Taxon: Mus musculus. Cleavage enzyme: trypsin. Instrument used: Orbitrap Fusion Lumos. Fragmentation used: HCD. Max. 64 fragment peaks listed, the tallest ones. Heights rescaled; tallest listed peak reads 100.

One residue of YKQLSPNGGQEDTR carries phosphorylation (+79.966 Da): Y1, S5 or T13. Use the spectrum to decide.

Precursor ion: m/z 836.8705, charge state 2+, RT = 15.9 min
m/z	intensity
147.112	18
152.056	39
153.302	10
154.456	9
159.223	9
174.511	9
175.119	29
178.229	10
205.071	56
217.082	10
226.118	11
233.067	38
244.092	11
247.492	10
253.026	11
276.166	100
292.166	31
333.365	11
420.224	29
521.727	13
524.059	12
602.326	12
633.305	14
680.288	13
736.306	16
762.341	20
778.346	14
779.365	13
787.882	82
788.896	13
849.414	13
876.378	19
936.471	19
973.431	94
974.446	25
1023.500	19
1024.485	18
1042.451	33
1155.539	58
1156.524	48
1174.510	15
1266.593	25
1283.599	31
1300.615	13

For b2 at 292.166 and b3 at 420.224, S5 gives a match and placement on Y1 gives none. Looking at y2 at 276.166, y7 at 762.341 and y9 at 973.431, the match is with S5, not with T13. Site assignment: S5 (YKQLS[+79.9663]PNGGQEDTR).

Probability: 99%
Peaks accounted for:
y1 175.119
y2 276.166
y7 762.341
y8 876.378
y9 973.431
b2 292.166
b3 420.224
y10-H3PO4 1042.451
y10-H3PO4++ 521.727
y11-H3PO4 1155.539
y12-H3PO4 1283.599
b5-H3PO4 602.326
p-H3PO4++ 787.882
DT internal 217.082